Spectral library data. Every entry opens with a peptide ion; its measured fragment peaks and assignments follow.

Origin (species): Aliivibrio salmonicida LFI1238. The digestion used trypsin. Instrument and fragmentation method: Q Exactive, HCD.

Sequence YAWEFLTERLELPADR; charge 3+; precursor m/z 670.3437
147.113 4%
158.092 6% [y1-NH3]
159.092 100% [immonium W]
162.091 4%
169.133 8%
170.060 20%
175.119 68% [y1]
187.072 3% [internal AD]
187.086 9%
187.144 5% [internal LT-CO]
197.128 6% [internal LT-H2O]
199.180 3%
207.113 73% [a2]
215.139 4% [internal LT]
216.102 12%
225.102 5%
229.621 3% [y4^2]
230.129 4% [internal AW-CO]
233.165 6%
235.107 24% [b2]
249.123 4% [internal EF-CO]
249.159 3%
258.123 9% [internal AW]
271.108 4%
273.119 4% [y2-NH3]
277.118 3% [internal EF]
284.124 5% [internal PAD]
288.134 8% [internal WE-CO]
299.102 12%
316.129 20% [internal WE]
370.172 3%
376.165 3%
383.214 5%
387.166 3% [internal AWE]
398.202 4%
421.187 6% [b3]
441.209 10% [y4-NH3]
458.235 26% [y4]
463.197 5% [internal WEF]
485.277 11% [y8^2]
550.230 5% [b4]
550.299 4%
571.320 21% [y5]
600.322 23% [y10^2]
622.330 3%
656.864 30% [y11^2]
700.361 7% [y6]
730.398 78% [y12^2]
742.408 3%
785.914 14% [y13-H2O^2]
794.919 66% [y13^2]
813.444 8% [y7]
879.454 3% [y14-NH3^2]
887.959 66% [y14^2]
888.460 80% [y14^2 13C]
923.477 28% [y15^2]
1002.565 4%
1018.521 4%
1131.604 4%
1182.613 6% [y10-NH3]
1204.600 4%
1285.678 6%
1414.721 6%
1600.802 8%
Estimated probability: 0.99

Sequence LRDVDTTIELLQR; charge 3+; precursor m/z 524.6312
110.072 4%
115.087 6%
120.081 18%
129.102 29%
130.086 4%
136.076 10%
143.082 6%
143.118 13%
147.113 7%
157.133 7%
158.093 4% [y1-NH3]
167.082 4%
171.113 11%
175.119 37% [y1]
183.149 4%
185.128 4%
185.165 5%
187.108 4%
187.144 12% [internal TI-CO]
197.128 8% [internal TI-H2O]
199.071 3%
199.181 5%
201.124 3%
211.144 5%
215.139 18% [internal TI]
226.118 3%
242.150 10% [internal LQ]
243.134 15% [internal IE]
244.165 5%
253.166 4% [b2-NH3]
268.140 4%
269.124 5%
286.151 15% [y2-NH3]
294.181 4%
300.161 4% [b5^2]
303.177 30% [y2]
369.200 5%
378.206 4%
383.197 12%
385.220 7% [b3]
392.203 8% [b7-H2O^2]
399.236 7% [y3-NH3]
412.734 5%
416.261 47% [y3]
425.742 7%
446.296 3%
484.287 5% [b4]
529.346 65% [y4]
599.315 37% [b5]
640.378 14% [y5-H2O]
641.373 5%
658.388 100% [y5]
682.351 18% [b6-H2O]
700.362 13% [b6]
739.371 8%
757.381 14%
765.388 5%
771.472 28% [y6]
773.414 9% [a7]
783.399 46% [b7-H2O]
801.410 41% [b7]
886.498 8% [a8]
914.493 9% [b8]
1043.537 13% [b9]
Estimated probability: 0.99

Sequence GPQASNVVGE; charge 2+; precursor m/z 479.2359
70.066 17% [immonium P]
72.081 100% [immonium V]
74.061 19%
84.045 12% [immonium E-H2O]
84.081 38%
86.097 80%
87.056 2% [immonium N]
92.173 3%
101.071 17% [immonium Q]
102.055 14% [immonium E]
104.053 8%
110.072 7%
115.087 4%
120.081 16%
127.087 9% [a2]
129.066 3%
129.102 35%
130.050 20% [y1-H2O]
130.086 6%
136.076 13%
141.066 4%
143.118 3%
147.113 13%
148.060 42% [y1]
155.082 5% [b2]
157.097 4%
157.134 31%
158.093 3%
159.076 7%
170.045 26%
175.119 13%
185.129 8%
186.124 3%
187.071 20% [y2-H2O]
191.085 9%
193.097 11%
197.165 4%
205.082 66% [y2]
214.118 3%
219.080 6%
221.092 2%
226.119 7%
233.165 10%
260.197 8%
271.176 2%
283.141 4% [b3]
288.203 26%
297.156 3% [internal PQA]
301.151 3% [internal SNV]
304.149 4% [y3]
354.176 4% [b4]
432.896 3%
439.157 3%
513.242 3%
537.241 2% [b6-H2O]
551.286 9%
555.252 3% [b6]
607.829 4%
637.295 4% [b7-NH3]
646.320 2%
648.337 3%
648.841 5%
654.320 5% [b7]
710.319 4%
Estimated probability: 0.99

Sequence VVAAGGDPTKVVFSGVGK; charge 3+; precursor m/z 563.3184
120.081 19% [immonium F]
129.066 3% [internal AG]
129.102 33% [y1-H2O]
130.086 7% [y1-NH3]
136.076 8%
141.102 3%
143.081 9% [internal AA]
143.118 5% [internal VA-CO]
147.113 11% [y1]
155.081 4%
159.091 3%
169.097 3%
171.113 8% [internal VA]
171.149 100% [a2]
175.119 5%
183.149 2%
185.164 2%
186.087 4% [internal AGG]
186.124 10% [y2-H2O]
187.107 4% [y2-NH3]
187.144 3%
199.108 5% [internal PT]
199.144 42% [b2]
200.103 2% [internal AAG]
201.087 2%
204.134 39% [y2]
216.098 7%
230.077 6% [internal GGD]
230.150 3% [internal TK]
242.150 2% [internal VAA]
270.181 10% [b3]
301.114 7% [internal AGGD]
303.202 6% [y3]
327.202 8% [internal PTK]
360.224 8% [y4]
372.151 9%
426.271 4% [internal PTKV]
433.235 2%
447.255 11% [y5]
487.948 2%
525.341 3% [internal PTKVV]
559.832 20% [y11^2]
578.299 4%
594.324 11% [y6]
645.854 2% [y13^2]
670.393 3%
672.408 2% [internal PTKVVF]
674.367 15% [y14^2]
693.392 12% [y7]
696.382 3%
698.343 2%
709.884 15% [y15^2]
745.403 35% [y16^2]
792.460 10% [y8]
794.936 3% [y17^2]
797.412 4%
816.458 3%
896.483 5% [b10]
915.529 4%
920.556 5% [y9]
1021.606 4% [y10]
1118.657 12% [y11]
1187.605 3%
1286.674 3%
Estimated probability: 0.99